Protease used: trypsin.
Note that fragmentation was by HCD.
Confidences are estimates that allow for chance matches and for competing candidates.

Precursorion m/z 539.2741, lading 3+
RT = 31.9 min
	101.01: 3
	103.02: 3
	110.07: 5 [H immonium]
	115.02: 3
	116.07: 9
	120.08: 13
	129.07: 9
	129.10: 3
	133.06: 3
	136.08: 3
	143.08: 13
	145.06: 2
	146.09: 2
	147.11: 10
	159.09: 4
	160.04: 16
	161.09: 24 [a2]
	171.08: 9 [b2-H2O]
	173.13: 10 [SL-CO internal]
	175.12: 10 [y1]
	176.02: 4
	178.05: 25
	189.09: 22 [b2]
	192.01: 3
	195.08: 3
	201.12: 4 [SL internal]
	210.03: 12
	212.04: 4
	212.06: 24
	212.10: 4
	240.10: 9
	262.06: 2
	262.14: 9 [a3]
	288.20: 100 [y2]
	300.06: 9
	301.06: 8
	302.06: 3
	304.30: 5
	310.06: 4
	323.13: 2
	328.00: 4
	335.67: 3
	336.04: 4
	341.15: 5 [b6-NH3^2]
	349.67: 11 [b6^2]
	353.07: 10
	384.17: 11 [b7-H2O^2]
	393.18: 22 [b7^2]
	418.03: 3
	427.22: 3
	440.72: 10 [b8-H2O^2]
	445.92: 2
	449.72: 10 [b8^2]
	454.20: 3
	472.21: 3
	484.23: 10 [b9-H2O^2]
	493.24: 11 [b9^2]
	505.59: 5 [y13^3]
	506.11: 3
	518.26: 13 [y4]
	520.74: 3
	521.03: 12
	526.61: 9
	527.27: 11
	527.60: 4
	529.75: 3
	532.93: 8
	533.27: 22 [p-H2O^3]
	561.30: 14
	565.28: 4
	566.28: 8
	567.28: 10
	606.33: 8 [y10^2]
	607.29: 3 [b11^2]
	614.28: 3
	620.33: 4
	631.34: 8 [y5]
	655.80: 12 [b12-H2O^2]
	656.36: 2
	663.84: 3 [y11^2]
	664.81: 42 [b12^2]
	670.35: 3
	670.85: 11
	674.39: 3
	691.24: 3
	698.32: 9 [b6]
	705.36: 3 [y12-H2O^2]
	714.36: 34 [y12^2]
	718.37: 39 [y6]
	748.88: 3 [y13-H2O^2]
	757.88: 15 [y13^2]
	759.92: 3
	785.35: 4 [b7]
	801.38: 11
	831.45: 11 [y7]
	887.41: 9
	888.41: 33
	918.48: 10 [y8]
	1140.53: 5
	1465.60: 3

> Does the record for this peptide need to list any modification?
No, none.

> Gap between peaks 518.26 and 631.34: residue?
Gap 113.08: leucine or isoleucine (L/I), residue mass 113.08.

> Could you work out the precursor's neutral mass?
Take the m/z, subtract 1.00728, multiply what remains by 3, and you get 1614.800 Da.

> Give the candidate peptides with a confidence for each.
TSTDRHSLSLDDIR - 99%